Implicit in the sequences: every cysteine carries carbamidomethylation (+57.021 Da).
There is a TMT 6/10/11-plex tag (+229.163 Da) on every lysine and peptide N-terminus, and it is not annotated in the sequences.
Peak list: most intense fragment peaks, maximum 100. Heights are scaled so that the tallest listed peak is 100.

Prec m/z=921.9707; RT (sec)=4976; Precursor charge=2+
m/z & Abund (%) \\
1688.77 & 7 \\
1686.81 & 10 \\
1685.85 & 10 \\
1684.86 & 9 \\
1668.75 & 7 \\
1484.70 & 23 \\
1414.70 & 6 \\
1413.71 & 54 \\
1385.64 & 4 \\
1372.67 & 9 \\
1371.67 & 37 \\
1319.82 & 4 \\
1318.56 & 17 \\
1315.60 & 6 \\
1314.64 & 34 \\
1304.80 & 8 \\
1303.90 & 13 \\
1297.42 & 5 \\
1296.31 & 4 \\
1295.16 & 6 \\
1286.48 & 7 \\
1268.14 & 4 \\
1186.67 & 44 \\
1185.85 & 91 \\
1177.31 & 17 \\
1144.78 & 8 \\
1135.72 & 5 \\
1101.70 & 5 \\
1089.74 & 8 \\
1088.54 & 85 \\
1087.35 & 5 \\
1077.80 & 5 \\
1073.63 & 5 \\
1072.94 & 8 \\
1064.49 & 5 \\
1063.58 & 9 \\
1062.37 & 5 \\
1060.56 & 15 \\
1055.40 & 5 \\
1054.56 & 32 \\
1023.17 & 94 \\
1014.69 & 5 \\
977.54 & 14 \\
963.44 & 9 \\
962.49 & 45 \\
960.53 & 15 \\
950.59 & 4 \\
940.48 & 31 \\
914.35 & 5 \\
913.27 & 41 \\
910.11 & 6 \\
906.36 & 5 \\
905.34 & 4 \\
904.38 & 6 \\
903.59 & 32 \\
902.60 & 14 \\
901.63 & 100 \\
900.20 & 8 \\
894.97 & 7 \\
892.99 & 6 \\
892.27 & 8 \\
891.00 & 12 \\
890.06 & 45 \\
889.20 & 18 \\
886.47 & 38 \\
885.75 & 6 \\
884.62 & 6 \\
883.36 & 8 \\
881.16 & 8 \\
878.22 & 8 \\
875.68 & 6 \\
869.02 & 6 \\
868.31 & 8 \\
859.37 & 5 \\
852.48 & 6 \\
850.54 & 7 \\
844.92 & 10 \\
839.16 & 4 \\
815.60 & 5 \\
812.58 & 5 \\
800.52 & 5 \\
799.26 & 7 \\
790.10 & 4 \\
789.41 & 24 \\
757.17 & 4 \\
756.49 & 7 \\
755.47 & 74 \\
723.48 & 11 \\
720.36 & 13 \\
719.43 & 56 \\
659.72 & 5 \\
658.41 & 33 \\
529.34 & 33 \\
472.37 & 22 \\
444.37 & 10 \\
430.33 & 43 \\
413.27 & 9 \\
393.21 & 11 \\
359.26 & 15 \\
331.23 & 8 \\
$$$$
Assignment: EIWMNGQPEVPGTR 99%
Modified residues: only the fixed ones
Elemental formula: C78[13C]4H128N21[15N]O24S
Precursor error: -1.6 ppm
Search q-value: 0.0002
From protein: Protein eva-1 homolog A (EVA1A, Q9H8M9)
Taxon: Homo sapiens
Fragment annotation: 430.33 (y4) | 529.34 (y5) | 755.47 (y7) | 940.48 (y9) | 1054.56 (y10) | 1371.67 (y12) | 1484.70 (y13) | 359.26 (b1) | 472.37 (b2) | 789.41 (b4) | 903.59 (b5) | 960.53 (b6) | 1088.54 (b7) | 1314.64 (b9) | 1413.71 (b10) | 1668.75 (b13) | 413.27 (y4-NH3) | 886.47 (b5-NH3) | 331.23 (a1) | 444.37 (a2) | 1060.56 (a7) | 658.41 (y6 or b3) | 913.27 (p-H2O++) | 756.49 (y7 iso1) | 1055.40 (y10 iso1) | 1315.60 (b9 iso1) | 1372.67 (y12 iso1) | 1414.70 (b10 iso1)

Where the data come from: Taxonomy: Homo sapiens. Experimental condition: fraction: 2. Proteins were cut into peptides with trypsin. Instrument = Orbitrap Fusion Lumos; fragmentation = CID. Fragment m/z values are accurate only to about 0.5.